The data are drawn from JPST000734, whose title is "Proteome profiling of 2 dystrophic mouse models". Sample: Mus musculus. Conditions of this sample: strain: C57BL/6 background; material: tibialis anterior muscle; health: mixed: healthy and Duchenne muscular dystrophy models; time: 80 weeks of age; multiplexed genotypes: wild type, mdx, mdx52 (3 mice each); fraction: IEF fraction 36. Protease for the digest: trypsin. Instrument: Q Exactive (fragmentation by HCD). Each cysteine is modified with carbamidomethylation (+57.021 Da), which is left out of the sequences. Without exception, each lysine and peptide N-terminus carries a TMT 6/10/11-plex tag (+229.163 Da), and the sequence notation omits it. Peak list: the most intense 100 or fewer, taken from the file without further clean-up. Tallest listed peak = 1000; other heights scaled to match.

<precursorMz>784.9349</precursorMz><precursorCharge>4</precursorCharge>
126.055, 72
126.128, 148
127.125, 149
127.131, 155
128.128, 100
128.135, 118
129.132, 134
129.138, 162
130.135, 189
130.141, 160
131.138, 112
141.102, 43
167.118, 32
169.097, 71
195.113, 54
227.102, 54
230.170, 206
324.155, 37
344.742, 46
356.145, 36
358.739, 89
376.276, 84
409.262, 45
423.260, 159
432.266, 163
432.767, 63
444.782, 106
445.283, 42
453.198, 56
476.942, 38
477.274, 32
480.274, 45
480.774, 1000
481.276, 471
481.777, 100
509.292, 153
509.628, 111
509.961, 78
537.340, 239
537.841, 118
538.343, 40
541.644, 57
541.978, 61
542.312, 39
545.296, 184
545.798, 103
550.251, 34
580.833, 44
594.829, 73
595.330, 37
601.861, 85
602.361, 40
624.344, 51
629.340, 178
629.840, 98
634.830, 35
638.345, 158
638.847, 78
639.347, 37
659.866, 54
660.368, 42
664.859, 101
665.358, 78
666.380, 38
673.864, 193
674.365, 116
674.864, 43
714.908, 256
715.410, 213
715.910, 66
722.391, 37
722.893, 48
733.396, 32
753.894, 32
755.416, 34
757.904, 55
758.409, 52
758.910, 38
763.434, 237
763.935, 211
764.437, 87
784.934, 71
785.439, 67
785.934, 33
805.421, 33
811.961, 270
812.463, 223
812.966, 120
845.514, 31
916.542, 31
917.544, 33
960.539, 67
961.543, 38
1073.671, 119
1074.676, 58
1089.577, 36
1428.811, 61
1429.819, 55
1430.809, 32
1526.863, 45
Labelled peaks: y(1) +K at 376.276, y(5) at 1073.671, y(5)++ at 537.340, y(6)++ +E at 601.861, y(7)++ +E at 666.380, y(8) +P at 1428.811, y(8)++ at 714.908, y(8)+++ at 476.942, y(9)++ +P at 763.434, y(9)+++ at 509.292, y(10)++ +P at 811.961, y(10)+++ at 541.644, b(2)++ +KE at 358.739, b(3) +E at 845.514, b(3)++ at 423.260, b(4) +N[+0.9840] at 960.539, b(4)++ at 480.774, b(5) +E at 1089.577, b(5)++ at 545.296, b(6)++ +V at 594.829, b(7)++ +S at 638.345, b(8)++ +A at 673.864, b(9)++ +P at 722.391, b(10)++ +A at 757.904, b(7)-H2O++ at 629.340, b(8)-H2O++ at 664.859, precursor++++ at 784.934, int(AP-CO) at 141.102, int(PP-CO) at 167.118, int(AP) at 169.097, int(PP) at 195.113, int(PE) at 227.102, int(PPE) at 324.155, int(PEE) at 356.145, int(PPEE) at 453.198, int(PPPEE) at 550.251, whole tag at 230.170, tag reporter at 126.128, tag reporter at 127.125, tag reporter at 127.131, tag reporter at 128.128, tag reporter at 128.135, tag reporter at 129.132, tag reporter at 129.138, tag reporter at 130.135, tag reporter at 130.141, tag reporter at 131.138, y(8)+++ isotope at 477.274, b(4)++ isotope at 481.276, b(4)++ 2nd isotope at 481.777, y(9)+++ isotope at 509.628, y(9)+++ 2nd isotope at 509.961, y(5)++ isotope at 537.841, y(5)++ 2nd isotope at 538.343, y(10)+++ isotope at 541.978, y(10)+++ 2nd isotope at 542.312, b(5)++ isotope at 545.798, b(6)++ isotope at 595.330, y(6)++ isotope at 602.361, b(7)-H2O++ isotope at 629.840, b(7)++ isotope at 638.847, b(7)++ 2nd isotope at 639.347, b(8)-H2O++ isotope at 665.358, b(8)++ isotope at 674.365, b(8)++ 2nd isotope at 674.864, y(8)++ isotope at 715.410, y(8)++ 2nd isotope at 715.910, b(9)++ isotope at 722.893, b(10)++ isotope at 758.409, b(10)++ 2nd isotope at 758.910, y(9)++ isotope at 763.935, y(9)++ 2nd isotope at 764.437, y(10)++ isotope at 812.463, y(10)++ 2nd isotope at 812.966, b(4) isotope at 961.543, y(5) isotope at 1074.676, y(8) isotope at 1429.819
Call: KEEN[+0.9840]EVSAPAPPPEEPNKEK
How sure: 99%
Molecular formula: C127[13C]16H230N28[15N]4O45
Intensity explained: 88%
Bond coverage: 15 of 19
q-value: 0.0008